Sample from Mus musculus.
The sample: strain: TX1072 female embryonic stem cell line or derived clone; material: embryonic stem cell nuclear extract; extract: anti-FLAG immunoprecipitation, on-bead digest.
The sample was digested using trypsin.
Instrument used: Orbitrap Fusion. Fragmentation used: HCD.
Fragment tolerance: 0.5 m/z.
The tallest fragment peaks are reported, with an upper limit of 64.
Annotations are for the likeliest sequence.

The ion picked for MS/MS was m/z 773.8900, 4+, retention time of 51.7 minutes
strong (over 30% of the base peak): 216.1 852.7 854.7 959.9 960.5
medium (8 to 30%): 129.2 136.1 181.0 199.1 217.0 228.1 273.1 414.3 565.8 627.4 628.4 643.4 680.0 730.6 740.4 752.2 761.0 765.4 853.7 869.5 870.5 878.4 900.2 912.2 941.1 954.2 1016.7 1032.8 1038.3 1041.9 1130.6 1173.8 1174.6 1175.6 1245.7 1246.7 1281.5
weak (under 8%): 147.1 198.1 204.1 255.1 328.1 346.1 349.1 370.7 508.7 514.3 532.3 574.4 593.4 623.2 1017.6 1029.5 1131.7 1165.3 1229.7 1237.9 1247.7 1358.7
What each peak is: y1 +K 147.1; y2 +G 204.1; y4 +PL 414.3; y6 +GR 627.4; y7 +I 740.4; y7++ 370.7; y8 +E 869.5; y9 +F 1016.7; y9++ 508.7; y10 +N 1130.6; y10++ 565.8; y11 +D 1245.7; y12 +I 1358.7; y12++ 680.0; y13++ +T 730.6; y15++ +PF 852.7; y21++ 1173.8; y22++ +Q 1237.9; y23++ +S 1281.5; y23+++ 854.7; y24+++ +A 878.4; y25+++ +T 912.2; y26+++ +S 941.1; y27+++ +G 959.9; b2 +SQ 216.1; b3 +G 273.1; b6 +STA 532.3; y1-H2O 129.2; b2-H2O 198.1; b2-NH3 199.1; b3-H2O 255.1; b6-H2O 514.3; y6 M+1 628.4; y8 M+1 870.5; y10 M+1 1131.7; y11 M+1 1246.7
Top hit: SQGSTASQGSQNKQPFTIDNFEIGRPLGK
Match confidence: secure
PTMs: none; Calculated monoisotopic mass: 3091.5323 Da; Backbone bonds with an ion: 19 of 28; Taxon: Mus musculus; Precursor neutral mass: 3091.531 Da; Order not shown by the fragments: S1-Q2, G9-Q14, P15-F16, G24-R25, P26-L27